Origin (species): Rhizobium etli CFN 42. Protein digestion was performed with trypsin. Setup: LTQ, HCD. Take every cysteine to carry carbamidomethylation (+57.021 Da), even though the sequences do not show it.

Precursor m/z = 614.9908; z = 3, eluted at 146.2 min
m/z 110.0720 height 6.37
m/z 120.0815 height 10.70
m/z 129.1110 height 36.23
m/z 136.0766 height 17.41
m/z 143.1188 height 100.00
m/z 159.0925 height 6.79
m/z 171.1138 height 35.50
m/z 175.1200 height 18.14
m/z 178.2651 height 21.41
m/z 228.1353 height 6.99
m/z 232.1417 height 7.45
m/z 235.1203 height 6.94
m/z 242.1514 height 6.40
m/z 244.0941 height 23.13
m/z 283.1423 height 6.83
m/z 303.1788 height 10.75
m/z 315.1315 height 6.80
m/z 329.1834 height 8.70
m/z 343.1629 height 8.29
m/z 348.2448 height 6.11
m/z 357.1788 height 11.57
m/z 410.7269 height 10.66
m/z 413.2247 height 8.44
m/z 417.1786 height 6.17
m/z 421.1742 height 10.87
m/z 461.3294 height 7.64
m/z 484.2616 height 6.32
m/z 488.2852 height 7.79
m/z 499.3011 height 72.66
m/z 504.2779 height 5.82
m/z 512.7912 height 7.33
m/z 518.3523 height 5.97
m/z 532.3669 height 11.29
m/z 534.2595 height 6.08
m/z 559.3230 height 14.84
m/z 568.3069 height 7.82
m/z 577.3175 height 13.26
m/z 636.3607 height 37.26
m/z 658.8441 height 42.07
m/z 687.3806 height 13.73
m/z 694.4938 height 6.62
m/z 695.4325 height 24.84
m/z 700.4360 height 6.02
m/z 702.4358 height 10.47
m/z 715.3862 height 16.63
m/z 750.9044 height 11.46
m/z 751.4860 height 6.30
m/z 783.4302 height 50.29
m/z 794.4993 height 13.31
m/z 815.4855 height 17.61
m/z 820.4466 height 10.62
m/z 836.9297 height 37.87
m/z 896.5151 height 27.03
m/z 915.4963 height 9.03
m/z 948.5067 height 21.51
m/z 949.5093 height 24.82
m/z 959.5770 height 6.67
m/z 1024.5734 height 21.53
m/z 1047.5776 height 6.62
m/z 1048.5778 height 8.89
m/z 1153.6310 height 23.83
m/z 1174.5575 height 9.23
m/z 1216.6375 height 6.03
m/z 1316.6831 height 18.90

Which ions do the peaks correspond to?
175.1200 [y1 +R]; 232.1417 [y2 +G]; 303.1788 [y3 +A]; 499.3011 [y5 +PV]; 636.3607 [y6 +H]; 783.4302 [y7 +F]; 896.5151 [y8 +I]; 1024.5734 [y9 +Q]; 512.7912 [y9²⁺]; 577.3175 [y10²⁺ +E]; 1316.6831 [y11 +Y]; 658.8441 [y11²⁺]; 715.3862 [y12²⁺ +L]; 750.9044 [y13²⁺ +A]; 836.9297 [y15²⁺ +GD]; 171.1138 [b2 +AV]; 228.1353 [b3 +G]; 343.1629 [b4 +D]; 504.2779 [y9-NH3²⁺]; 568.3069 [y10-H2O²⁺]; 143.1188 [a2]; 235.1203 [internal HP]; 242.1514 [internal QI]; 244.0941 [internal GDA]; 357.1788 [internal GDAL]; 421.1742 [internal YEQ]; 534.2595 [internal LYEQ]; 110.0720 [imm. H]; 120.0815 [imm. F]; 136.0766 [imm. Y]

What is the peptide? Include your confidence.
#1 AVGDALYEQIFHPVAGR | 0.99
Likely also present: VASVSANPGFDLQALAER, charge 3, m/z 615.66; its peaks: 488.2852 [y4]; 559.3230 [y5]; 687.3806 [y6]; 915.4963 [y8]; 1216.6375 [y11]